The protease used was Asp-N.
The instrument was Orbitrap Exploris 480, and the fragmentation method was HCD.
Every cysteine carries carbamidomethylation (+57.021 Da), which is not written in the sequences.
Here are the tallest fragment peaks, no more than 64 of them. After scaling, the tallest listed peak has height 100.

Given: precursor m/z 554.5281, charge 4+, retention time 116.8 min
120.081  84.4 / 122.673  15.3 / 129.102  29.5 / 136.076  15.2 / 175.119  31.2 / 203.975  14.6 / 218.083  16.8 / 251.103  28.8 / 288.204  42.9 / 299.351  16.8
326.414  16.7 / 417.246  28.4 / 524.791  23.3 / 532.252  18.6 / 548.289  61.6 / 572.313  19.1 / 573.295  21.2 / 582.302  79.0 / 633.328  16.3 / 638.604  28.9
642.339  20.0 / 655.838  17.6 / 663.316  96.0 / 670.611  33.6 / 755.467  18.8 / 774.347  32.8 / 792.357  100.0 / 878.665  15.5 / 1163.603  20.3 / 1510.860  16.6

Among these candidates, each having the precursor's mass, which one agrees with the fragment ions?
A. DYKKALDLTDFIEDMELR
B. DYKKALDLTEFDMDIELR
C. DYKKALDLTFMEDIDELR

Chosen: A (DYKKALDLTDFIEDMELR).

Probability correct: 99%
Matched peaks: 120.081 is imm F | 136.076 is imm Y | 175.119 is y1 | 251.103 is a2 | 288.204 is y2 | 417.246 is y3 | 524.791 is b9²⁺ | 548.289 is y4 | 573.295 is b10-H2O²⁺ | 582.302 is b10²⁺ | 655.838 is b11²⁺ | 663.316 is y5 | 774.347 is y6-H2O | 792.357 is y6 | 1163.603 is b10